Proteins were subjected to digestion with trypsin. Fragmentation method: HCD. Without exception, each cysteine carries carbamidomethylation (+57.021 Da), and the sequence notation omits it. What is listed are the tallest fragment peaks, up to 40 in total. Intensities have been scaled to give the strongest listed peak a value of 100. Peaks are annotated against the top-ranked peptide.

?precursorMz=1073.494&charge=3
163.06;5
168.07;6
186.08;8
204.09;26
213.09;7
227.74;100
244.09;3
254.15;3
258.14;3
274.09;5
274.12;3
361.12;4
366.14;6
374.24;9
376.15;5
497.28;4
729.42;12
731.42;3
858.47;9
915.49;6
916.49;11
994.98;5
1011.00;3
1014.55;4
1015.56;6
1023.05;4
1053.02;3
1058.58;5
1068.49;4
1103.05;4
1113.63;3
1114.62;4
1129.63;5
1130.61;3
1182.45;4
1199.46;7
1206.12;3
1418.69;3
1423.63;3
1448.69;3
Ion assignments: {"258.14": "y2-NH3", "374.24": "y3", "858.47": "y7", "1058.58": "y9", "1129.63": "y10", "1182.45": "b10-NH3", "1199.46": "b10", "1418.69": "y12"}
Peptide matches:
#1 YMNCGQTCIAPDYILCEASLQDQIVQK (prob. 60%)
Measured neutral mass: 3217.460 Da